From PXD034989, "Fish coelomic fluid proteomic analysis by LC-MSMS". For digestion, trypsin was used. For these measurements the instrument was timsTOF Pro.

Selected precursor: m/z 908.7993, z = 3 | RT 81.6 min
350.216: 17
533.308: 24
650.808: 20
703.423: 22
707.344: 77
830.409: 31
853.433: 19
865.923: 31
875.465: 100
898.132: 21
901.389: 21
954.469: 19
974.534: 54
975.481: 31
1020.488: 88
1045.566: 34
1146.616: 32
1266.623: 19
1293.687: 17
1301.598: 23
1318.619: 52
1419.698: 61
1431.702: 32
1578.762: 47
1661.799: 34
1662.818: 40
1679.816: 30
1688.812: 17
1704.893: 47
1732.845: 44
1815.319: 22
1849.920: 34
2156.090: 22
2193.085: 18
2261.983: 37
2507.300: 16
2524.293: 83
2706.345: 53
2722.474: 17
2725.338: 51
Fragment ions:
533.308  y4
703.423  y6
875.465  y8
974.534  y9
1045.566  y10
1146.616  y11
1293.687  y12
1704.893  y16
350.216  b3
1020.488  b9
1318.619  b12
1431.702  b13
1578.762  b14
1679.816  b15
1849.920  b17
1301.598  b12-NH3
650.808  b12-H2O 2+
707.344  b13-H2O 2+
1661.799  b15-H2O
1732.845  b16-H2O
Assignment: HVLPM(+15.99)NPNTPNSLFTAVGDGIILC(+57.02)K
How sure: very likely
Modifications: oxidation on M5 and carbamidomethylation on C24
Chemical formula: C120H194N32O36S2
Cleavages seen: 10 of 24
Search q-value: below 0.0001